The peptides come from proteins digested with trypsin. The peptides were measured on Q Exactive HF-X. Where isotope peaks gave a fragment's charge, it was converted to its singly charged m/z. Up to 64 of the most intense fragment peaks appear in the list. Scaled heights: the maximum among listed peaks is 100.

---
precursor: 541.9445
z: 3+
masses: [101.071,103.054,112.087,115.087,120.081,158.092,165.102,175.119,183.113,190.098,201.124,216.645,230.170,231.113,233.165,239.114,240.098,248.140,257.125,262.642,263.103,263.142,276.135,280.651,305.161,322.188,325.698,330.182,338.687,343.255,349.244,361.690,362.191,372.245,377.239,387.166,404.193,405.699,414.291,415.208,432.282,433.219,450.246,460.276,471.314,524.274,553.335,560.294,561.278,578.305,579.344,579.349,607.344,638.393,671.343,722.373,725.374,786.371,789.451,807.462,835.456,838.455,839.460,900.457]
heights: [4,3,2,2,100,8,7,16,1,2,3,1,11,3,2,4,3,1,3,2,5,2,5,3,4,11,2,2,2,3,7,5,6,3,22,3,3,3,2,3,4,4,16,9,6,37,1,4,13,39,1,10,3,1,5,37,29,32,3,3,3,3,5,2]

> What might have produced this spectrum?
[+229.1629]-FM[+15.9949]FDLFQQFR (confidence 0.99)

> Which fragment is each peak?
101.071,immonium Q
112.087,immonium R-NH3
120.081,immonium F
158.092,y1-NH3
175.119,y1
230.170,whole tag
248.140,internal-FQ-CO
257.125,internal-QQ
263.103,internal-FD
276.135,internal-FQ
305.161,y2-NH3
322.188,y2
349.244,a1
377.239,b1
404.193,internal-FQQ
433.219,y3-NH3
450.246,y3
460.276,b2-CH4SO
524.274,b2
560.294,y4-H2O
561.278,y4-NH3
578.305,y4
607.344,b3-CH4SO
671.343,b3
722.373,b4-CH4SO
725.374,y5
786.371,b4
835.456,b5-CH4SO
838.455,y6

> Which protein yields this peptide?
Serpin B3 (SERPINB3, P29508), residues 11 to 20 (not unique: other genes encoding it, 1).

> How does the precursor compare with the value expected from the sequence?
The deviation from the calculated m/z of 541.9446 is -0.1 ppm.